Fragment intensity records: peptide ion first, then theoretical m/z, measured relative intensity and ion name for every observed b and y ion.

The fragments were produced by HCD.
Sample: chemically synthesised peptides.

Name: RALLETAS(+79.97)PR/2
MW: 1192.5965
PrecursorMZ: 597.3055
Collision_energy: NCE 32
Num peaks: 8
175.119 13 y1
228.146 2 b2
272.172 100 y2
341.230 4 b3
454.314 2 b4
583.356 11 b5
684.404 4 b6
755.441 7 b7

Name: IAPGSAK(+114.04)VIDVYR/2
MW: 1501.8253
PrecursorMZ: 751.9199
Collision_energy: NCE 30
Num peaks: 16
175.119 2 y1
185.128 2 b2
338.182 2 y2
437.251 4 y3
552.278 3 y4
582.822 1 y9(2+)
611.333 1 y10(2+)
659.859 100 y11(2+)
665.362 4 y5
695.378 8 y12(2+)
764.430 5 y6
1006.568 4 y7
1077.605 3 y8
1164.637 2 y9
1221.659 3 y10
1318.711 5 y11

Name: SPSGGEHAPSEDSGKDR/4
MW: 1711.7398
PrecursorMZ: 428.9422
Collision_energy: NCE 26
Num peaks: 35
175.119 6 y1
185.092 21 b2
238.135 4 y4(2+)
272.124 2 b3
281.651 32 y5(2+)
290.146 1 y2
326.638 12 b7(2+)
330.821 7 y9(3+)
339.164 9 y6(2+)
354.500 3 y10(3+)
362.156 4 b8(2+)
400.186 5 y11(3+)
403.686 1 y7(2+)
418.241 1 y3
447.202 5 y8(2+)
462.208 5 y13(3+)
475.262 6 y4
481.215 25 y14(3+)
495.728 67 y9(2+)
510.226 100 y15(3+)
513.550 7 b16(3+)
515.210 2 b6
531.247 17 y10(2+)
542.577 15 y16(3+)
562.294 8 y5
576.234 2 b12(2+)
599.776 5 y11(2+)
652.269 2 b7
677.321 6 y6
721.319 3 y14(2+)
723.306 1 b8
764.835 4 y15(2+)
806.364 2 y7
893.396 5 y8
990.449 4 y9

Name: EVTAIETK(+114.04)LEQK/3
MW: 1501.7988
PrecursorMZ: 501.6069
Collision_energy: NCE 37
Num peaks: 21
138.089 16 y2(2+)
147.113 51 y1
229.118 17 b2
259.153 6 y4(2+)
275.171 42 y2
330.166 5 b3
380.222 3 y5(2+)
401.203 9 b4
404.214 44 y3
430.745 13 y6(2+)
495.267 8 y7(2+)
514.287 6 b5
517.298 100 y4
550.303 7 b9(2+)
551.809 8 y8(2+)
587.327 8 y9(2+)
759.436 38 y5
860.484 71 y6
989.526 69 y7
1102.610 16 y8
1173.647 2 y9

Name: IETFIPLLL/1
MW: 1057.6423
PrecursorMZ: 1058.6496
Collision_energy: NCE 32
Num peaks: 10
243.134 28 b2
245.186 38 y2
344.182 51 b3
358.270 5 y3
455.323 100 y4
491.250 37 b4
568.407 8 y5
604.334 8 b5
701.387 6 b6
814.471 6 b7

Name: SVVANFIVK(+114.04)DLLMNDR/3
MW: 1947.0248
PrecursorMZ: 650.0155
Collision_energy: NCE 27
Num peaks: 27
175.119 7 y1
187.108 66 b2
286.176 22 b3
290.146 4 y2
324.660 2 y5(2+)
357.213 7 b4
404.189 20 y3
471.256 8 b5
535.229 65 y4
559.785 23 y8(2+)
594.325 4 b10(2+)
609.319 22 y9(2+)
618.325 5 b6
648.313 65 y5
665.861 18 y10(2+)
731.409 4 b7
739.395 21 y11(2+)
761.397 18 y6
796.417 28 y12(2+)
830.477 6 b8
831.935 46 y13(2+)
876.424 38 y7
881.469 100 y14(2+)
1118.562 33 y8
1187.642 7 b10
1217.631 33 y9
1330.715 16 y10

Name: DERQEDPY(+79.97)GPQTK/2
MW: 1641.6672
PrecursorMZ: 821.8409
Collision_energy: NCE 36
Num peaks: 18
147.113 6 y1
245.077 1 b2
248.160 16 y2
401.178 7 b3
435.683 1 b7(2+)
473.272 10 y4
529.237 6 b4
530.293 14 y5
585.709 3 b9(2+)
658.279 28 b5
699.806 3 y11(2+)
764.327 8 y12(2+)
773.306 100 b6
870.376 42 y7
985.403 3 y8
1113.388 8 b8
1170.410 13 b9
1395.521 4 b11

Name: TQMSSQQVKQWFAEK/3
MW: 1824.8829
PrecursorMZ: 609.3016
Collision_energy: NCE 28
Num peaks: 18
147.113 5 y1
230.114 37 b2
276.155 3 y2
347.193 5 y3
361.154 2 b3
468.751 2 y7(2+)
494.261 4 y4
582.314 1 y9(2+)
646.343 3 y10(2+)
680.340 4 y5
689.859 11 y11(2+)
733.375 38 y12(2+)
798.896 100 y13(2+)
808.399 5 y6
862.925 4 y14(2+)
936.494 6 y7
1035.562 4 y8
1163.621 2 y9

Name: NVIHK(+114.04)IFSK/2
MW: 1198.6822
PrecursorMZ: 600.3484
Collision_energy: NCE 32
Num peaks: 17
147.113 69 y1
214.119 67 b2
234.145 26 y2
327.203 13 b3
381.213 27 y3
437.251 38 y6(2+)
464.262 13 b4
493.793 42 y7(2+)
494.297 32 y4
543.327 23 y8(2+)
706.399 11 b5
736.435 50 y5
819.484 13 b6
873.494 100 y6
966.552 16 b7
986.578 65 y7
1053.584 8 b8

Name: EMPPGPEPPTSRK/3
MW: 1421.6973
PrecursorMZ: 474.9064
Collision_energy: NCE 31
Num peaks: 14
261.090 9 b2
294.677 5 y5(2+)
343.203 42 y6(2+)
390.246 4 y3
456.251 10 y8(2+)
484.762 11 y9(2+)
491.294 10 y4
512.217 2 b5
533.288 49 y10(2+)
581.814 100 y11(2+)
588.346 32 y5
685.399 38 y6
911.495 2 y8
968.516 6 y9

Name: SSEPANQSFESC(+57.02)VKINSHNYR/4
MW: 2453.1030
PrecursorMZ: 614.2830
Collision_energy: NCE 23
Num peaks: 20
175.071 7 b2
304.114 5 b3
452.225 1 y3
459.895 2 y11(3+)
502.909 1 y12(3+)
516.273 1 y8(2+)
551.932 3 y13(3+)
580.942 7 y14(3+)
623.628 3 y15(3+)
645.822 1 y10(2+)
661.643 5 y16(3+)
685.322 3 y17(3+)
689.338 6 y11(2+)
717.673 100 y18(3+)
753.860 6 y12(2+)
760.687 3 y19(3+)
790.359 1 y6
827.394 5 y13(2+)
870.910 6 y14(2+)
991.961 2 y16(2+)